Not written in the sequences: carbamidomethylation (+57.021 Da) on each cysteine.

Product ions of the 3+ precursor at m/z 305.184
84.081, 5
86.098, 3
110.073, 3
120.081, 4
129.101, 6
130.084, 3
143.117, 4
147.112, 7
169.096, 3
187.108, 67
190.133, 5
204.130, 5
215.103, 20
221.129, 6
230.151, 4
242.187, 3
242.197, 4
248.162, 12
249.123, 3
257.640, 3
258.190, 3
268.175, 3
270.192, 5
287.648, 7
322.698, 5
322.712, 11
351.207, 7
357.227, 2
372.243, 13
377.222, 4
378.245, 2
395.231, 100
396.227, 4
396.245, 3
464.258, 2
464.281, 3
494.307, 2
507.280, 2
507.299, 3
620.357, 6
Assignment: RIHGVGFK, fairly confident
Calculated mass: 912.5294 Da
Intensity explained: 17%
Bonds covered: 6 of 7
Species: Homo sapiens
Identified fragments: 84.081 [immonium K-NH3], 86.098 [immonium L/I], 110.073 [immonium H], 120.081 [immonium F], 129.101 [y1-H2O], 130.084 [y1-NH3], 147.112 [y1], 204.130 [b3++], 242.197 [a2], 270.192 [b2], 351.207 [y3], 464.281 [b4], 507.299 [y5], 620.357 [b6]

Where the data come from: The sample was obtained from Homo sapiens. Sample details: strain: 201B7 induced pluripotent stem cell line (passage 32); material: cell lysate tryptic digest. Digestion protease: trypsin. Acquisition instrument: TripleTOF 5600.